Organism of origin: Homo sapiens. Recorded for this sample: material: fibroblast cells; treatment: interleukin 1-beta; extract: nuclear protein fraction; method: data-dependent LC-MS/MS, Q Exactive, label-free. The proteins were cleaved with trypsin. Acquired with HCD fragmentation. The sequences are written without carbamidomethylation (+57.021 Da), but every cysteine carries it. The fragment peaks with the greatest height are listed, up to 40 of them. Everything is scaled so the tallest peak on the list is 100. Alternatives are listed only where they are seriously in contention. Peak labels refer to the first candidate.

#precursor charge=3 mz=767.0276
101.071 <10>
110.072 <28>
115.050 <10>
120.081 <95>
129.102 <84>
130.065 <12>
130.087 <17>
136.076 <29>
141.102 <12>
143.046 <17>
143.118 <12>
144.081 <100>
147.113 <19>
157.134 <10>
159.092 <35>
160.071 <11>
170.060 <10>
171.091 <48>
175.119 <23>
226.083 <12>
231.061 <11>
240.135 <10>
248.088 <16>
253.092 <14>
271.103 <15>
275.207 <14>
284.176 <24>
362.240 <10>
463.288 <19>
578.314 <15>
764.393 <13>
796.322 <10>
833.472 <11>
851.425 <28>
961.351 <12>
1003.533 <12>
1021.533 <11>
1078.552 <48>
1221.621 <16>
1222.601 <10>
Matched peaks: 147.11 y1, 275.21 y2, 362.24 y3, 463.29 y4, 578.31 y5, 764.39 y6, 851.43 y7, 1021.53 y9, 1078.55 y10, 129.10 y1-H2O, 130.09 y1-NH3, 101.07 imm Q, 120.08 imm F, 159.09 imm W
ID: (+43.01)-N(+0.98)QQDDGKMFIGGLSWDTSKK
Estimated probability: 50%
Not ruled out: (+43.01)-NQ(+0.98)QDDGKMFIGGLSWDTSKK, probability 25%; (+43.01)-NQQ(+0.98)DDGKMFIGGLSWDTSKK, probability 25%
Positional isomers that this scan does not fully resolve.
Neutral mass: 2298.061 Da